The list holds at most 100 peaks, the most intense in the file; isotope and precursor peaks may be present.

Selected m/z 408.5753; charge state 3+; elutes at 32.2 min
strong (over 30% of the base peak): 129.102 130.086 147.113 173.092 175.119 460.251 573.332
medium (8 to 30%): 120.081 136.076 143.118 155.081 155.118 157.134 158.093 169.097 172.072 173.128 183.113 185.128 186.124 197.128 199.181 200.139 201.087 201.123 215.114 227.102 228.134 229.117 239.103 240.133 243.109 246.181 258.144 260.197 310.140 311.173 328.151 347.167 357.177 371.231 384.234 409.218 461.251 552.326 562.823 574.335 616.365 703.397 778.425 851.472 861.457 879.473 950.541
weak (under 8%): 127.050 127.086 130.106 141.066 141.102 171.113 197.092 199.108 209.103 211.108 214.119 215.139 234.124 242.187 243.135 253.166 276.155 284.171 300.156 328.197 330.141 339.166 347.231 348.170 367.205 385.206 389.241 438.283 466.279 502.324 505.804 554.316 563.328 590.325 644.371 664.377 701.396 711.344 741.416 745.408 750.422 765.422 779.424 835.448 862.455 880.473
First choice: VNIRPAPETVK
Confidence: very strong
PTMs: none
Elemental formula: C54H94N16O16
Calculated monoisotopic mass: 1222.7034 Da
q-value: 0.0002
Ion assignments: 129.102 [y1-H2O] | 130.086 [y1-NH3] | 130.106 [y1-H2O iso1] | 147.113 [y1] | 186.124 [a2] | 197.092 [b2-NH3] | 214.119 [b2] | 246.181 [y2] | 347.231 [y3] | 466.279 [b4-NH3] | 505.804 [y9 2+] | 554.316 [y10-NH3 2+] | 562.823 [y10 2+] | 563.328 [y10 2+ iso1] | 573.332 [y5] | 574.335 [y5 iso1] | 644.371 [y6] | 741.416 [y7]

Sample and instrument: Proteolysis was carried out with trypsin. MS instrument: Q Exactive.